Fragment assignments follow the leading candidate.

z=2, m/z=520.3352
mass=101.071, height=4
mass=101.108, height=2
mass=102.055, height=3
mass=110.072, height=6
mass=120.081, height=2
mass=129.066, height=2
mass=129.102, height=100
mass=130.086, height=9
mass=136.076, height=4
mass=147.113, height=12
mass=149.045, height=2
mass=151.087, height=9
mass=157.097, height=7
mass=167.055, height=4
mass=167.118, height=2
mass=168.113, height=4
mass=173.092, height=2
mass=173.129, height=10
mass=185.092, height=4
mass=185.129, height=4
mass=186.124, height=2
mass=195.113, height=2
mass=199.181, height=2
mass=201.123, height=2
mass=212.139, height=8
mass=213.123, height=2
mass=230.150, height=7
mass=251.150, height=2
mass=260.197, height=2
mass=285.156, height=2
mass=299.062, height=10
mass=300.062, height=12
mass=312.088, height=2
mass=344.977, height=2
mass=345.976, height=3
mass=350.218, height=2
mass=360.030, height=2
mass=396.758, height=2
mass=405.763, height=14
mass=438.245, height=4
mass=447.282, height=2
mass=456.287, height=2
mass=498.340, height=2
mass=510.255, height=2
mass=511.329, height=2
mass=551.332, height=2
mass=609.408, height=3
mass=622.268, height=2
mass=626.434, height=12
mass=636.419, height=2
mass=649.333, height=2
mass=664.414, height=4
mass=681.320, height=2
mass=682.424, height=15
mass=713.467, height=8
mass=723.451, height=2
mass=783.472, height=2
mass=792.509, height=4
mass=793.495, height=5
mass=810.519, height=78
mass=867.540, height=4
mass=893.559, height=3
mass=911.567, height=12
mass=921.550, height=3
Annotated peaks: 147.113: y1 +K | 260.197: y2 +I | 626.434: y5 +PRI | 713.467: y6 +S | 810.519: y7 +P | 405.763: y7^2 | 911.567: y8 +T | 456.287: y8^2 | 230.150: b2 +KT | 893.559: b8 | 447.282: b8^2 | 129.102: y1-H2O | 130.086: y1-NH3 | 609.408: y5-NH3 | 792.509: y7-H2O | 793.495: y7-NH3 | 396.758: y7-H2O^2 | 212.139: b2-H2O | 213.123: b2-NH3 | 101.108: a1 | 511.329: prec-H2O^2 | 157.097: int(PS-CO) | 185.092: int(PS) | 438.245: int(PSPR) | 551.332: int(PSPRI) | 664.414: int(PSPRII)
Leading candidate: KTPSPRIIK (confidence 99%)
PTMs: none
Formula: C47H86N14O12
Calculated mass: 1038.6550 Da
Intensity explained: 69%
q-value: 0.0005
From protein: Sulfotransferase 1B1 (Sult1b1, Q9QWG7)
Neutral mass: 1038.656 Da
Residues the ladder does not order: P5-I7

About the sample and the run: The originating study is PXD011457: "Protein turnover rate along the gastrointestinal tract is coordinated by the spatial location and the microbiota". Species: Mus musculus. Sample conditions: fraction: SAX fraction pH 11. The peptides come from proteins digested with trypsin. Dissociation method: HCD.